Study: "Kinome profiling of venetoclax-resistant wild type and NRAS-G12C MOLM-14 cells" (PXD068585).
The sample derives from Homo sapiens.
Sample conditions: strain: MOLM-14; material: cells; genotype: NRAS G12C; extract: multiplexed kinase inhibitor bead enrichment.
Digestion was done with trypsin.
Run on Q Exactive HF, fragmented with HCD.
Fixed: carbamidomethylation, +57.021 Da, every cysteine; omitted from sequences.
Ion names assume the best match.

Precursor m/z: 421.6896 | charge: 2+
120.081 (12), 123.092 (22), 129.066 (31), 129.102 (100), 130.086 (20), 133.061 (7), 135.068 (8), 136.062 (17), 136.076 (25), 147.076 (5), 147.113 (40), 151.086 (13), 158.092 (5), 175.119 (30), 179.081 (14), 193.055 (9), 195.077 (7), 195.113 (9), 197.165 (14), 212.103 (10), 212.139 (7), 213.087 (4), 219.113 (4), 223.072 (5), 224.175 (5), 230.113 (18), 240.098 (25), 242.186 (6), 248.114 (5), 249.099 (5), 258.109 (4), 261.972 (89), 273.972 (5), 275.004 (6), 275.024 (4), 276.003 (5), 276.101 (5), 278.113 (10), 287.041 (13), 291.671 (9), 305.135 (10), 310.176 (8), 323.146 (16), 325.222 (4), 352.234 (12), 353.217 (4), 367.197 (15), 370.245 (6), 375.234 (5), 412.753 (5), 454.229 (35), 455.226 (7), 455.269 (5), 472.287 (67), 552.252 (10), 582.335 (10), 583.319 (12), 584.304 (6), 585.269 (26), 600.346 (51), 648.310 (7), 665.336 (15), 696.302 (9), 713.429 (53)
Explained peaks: 129.102 is y1-H2O, 147.113 is y1, 454.229 is y4, 585.269 is y5, 136.076 is Y immonium, 240.098 is b2-H2O, 130.086 is y1-NH3, 230.113 is a2, 367.197 is y3, 696.302 is y6-NH3, 310.176 is y2, 276.101 is int. MSG, 258.109 is b2
Peptide: EQMSGYK, 0.98
Calculated monoisotopic mass: 841.3640 Da
Cleavages seen: 5 of 6
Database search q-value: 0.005
Probable co-eluting peptide: KLQPTVR (2+), giving 175.119 is y1, 242.186 is b2, 370.245 is b3, 375.234 is y3, 472.287 is y4, 600.346 is y5, 713.429 is y6